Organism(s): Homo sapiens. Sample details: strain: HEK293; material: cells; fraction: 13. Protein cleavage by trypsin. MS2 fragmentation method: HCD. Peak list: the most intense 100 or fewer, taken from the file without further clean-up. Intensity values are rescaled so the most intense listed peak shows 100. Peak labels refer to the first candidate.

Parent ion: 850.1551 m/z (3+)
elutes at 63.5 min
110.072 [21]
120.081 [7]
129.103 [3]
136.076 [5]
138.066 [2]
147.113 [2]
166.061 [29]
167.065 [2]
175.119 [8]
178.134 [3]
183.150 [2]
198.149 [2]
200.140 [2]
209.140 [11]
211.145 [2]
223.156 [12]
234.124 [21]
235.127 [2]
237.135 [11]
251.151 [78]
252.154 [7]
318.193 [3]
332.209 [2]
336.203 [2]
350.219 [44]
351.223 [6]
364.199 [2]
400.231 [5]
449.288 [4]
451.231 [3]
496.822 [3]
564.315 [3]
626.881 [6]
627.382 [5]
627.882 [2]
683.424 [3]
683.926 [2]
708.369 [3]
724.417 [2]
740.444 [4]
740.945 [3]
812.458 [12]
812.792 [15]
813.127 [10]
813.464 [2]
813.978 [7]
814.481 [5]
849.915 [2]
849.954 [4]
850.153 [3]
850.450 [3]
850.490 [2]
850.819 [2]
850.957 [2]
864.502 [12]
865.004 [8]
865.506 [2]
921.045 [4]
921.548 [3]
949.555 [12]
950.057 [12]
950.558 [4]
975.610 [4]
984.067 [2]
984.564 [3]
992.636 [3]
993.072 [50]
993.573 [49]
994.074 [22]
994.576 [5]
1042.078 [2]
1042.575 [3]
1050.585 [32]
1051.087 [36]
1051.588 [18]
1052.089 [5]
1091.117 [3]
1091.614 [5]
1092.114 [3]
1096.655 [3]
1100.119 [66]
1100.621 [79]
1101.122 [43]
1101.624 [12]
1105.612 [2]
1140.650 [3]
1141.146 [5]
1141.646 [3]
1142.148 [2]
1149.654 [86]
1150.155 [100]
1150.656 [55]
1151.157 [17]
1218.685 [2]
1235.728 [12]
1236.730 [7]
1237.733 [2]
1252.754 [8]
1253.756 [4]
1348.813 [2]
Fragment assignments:
- y1 +R, 175.119
- y3 +PQ, 400.231
- y8, 992.636
- y8²⁺, 496.822
- y10 +PY, 1252.754
- y10²⁺, 626.881
- y11²⁺ +L, 683.424
- y12²⁺ +N, 740.444
- y13²⁺ +F, 813.978
- y14²⁺ +T, 864.502
- y15²⁺ +L, 921.045
- y16²⁺ +G, 949.555
- y17²⁺ +S, 993.072
- y18²⁺ +D, 1050.585
- y19²⁺ +V, 1100.119
- y20²⁺ +V, 1149.654
- y21³⁺ +H, 812.458
- b2 +IH, 251.151
- b3 +V, 350.219
- b4 +V, 449.288
- b5 +D, 564.315
- b7 +SG, 708.369
- y8-NH3, 975.610
- y10-NH3, 1235.728
- y11-NH3, 1348.813
- y17-H2O²⁺, 984.067
- y17-NH3²⁺, 984.564
- y18-NH3²⁺, 1042.078
- y19-H2O²⁺, 1091.117
- y19-NH3²⁺, 1091.614
- y20-H2O²⁺, 1140.650
- y20-NH3²⁺, 1141.146
- b3-H2O, 332.209
- a2, 223.156
- precursor³⁺, 850.153
- LP-CO internal, 183.150
- HV-CO internal, 209.140
- LP internal, 211.145
- HV internal, 237.135
- HVV internal, 336.203
- HVVD internal, 451.231
- imm H, 110.072
- imm F, 120.081
- imm Y, 136.076
- b2 isotope, 252.154
- b3 isotope, 351.223
- y10²⁺ isotope, 627.382
- y10²⁺ 2nd isotope, 627.882
- y11²⁺ isotope, 683.926
- y12²⁺ isotope, 740.945
- y21³⁺ isotope, 812.792
- y21³⁺ 2nd isotope, 813.127
- y21³⁺ 3rd isotope, 813.464
- y13²⁺ isotope, 814.481
- precursor³⁺ isotope, 850.490
- precursor³⁺ 2nd isotope, 850.819
- y14²⁺ isotope, 865.004
- y14²⁺ 2nd isotope, 865.506
- y15²⁺ isotope, 921.548
- y16²⁺ isotope, 950.057
- y16²⁺ 2nd isotope, 950.558
- y17²⁺ isotope, 993.573
- y17²⁺ 2nd isotope, 994.074
- y17²⁺ 3rd isotope, 994.576
- y18-NH3²⁺ isotope, 1042.575
- y18²⁺ isotope, 1051.087
- y18²⁺ 2nd isotope, 1051.588
- y18²⁺ 3rd isotope, 1052.089
- y19-NH3²⁺ isotope, 1092.114
- y19²⁺ isotope, 1100.621
- y19²⁺ 2nd isotope, 1101.122
- y19²⁺ 3rd isotope, 1101.624
- y20-NH3²⁺ isotope, 1141.646
- y20-NH3²⁺ 2nd isotope, 1142.148
- y20²⁺ isotope, 1150.155
- y20²⁺ 2nd isotope, 1150.656
- y20²⁺ 3rd isotope, 1151.157
- y10-NH3 isotope, 1236.730
- y10-NH3 2nd isotope, 1237.733
- y10 isotope, 1253.756
Sequence: IHVVDSGLTFNLPYPLILRPQR (very strong, 99%)
Modifications: none; Formula: C119H190N32O30; Calculated monoisotopic mass: 2547.4326 Da; Precursor mass error: +4.3 ppm; Cleavages seen: 15 of 21; From protein: Cytosolic phospholipase A2 (PLA2G4A, P47712); Taxon: Homo sapiens; Observed mass: 2547.443 Da; Order taken from the database: P13-Y14, P15-R19, P20-Q21